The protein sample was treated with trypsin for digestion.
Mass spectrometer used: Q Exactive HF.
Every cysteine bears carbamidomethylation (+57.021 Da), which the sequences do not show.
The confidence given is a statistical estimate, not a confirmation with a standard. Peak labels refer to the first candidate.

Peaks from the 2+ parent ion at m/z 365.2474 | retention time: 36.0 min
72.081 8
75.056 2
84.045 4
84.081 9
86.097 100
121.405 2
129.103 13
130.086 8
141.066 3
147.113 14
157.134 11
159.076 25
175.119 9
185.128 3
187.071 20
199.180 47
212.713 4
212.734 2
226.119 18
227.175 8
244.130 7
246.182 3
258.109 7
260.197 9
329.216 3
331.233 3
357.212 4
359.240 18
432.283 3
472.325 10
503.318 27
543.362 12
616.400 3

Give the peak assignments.
  147.113 y1 +K
  260.197 y2 +I
  331.233 y3 +A
  432.283 y4 +T
  503.318 y5 +A
  616.400 y6 +I
  227.175 b2 +LI
  129.103 y1-H2O
  130.086 y1-NH3
  199.180 a2
  157.134 int IA-CO
  185.128 int IA
  226.119 int ATA-H2O
  244.130 int ATA
  357.212 int IATA
  84.081 imm(K-NH3)
  86.097 imm(L/I)

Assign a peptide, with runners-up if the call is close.
LIATAIK
Chance of being right: 0.99
Close rivals: none in contention
Probable co-eluting peptide: DAAIAIR (2+, m/z 365.22): y1 175.119, b2 187.071, b3 258.109, y3 359.240, y4 472.325, y5 543.362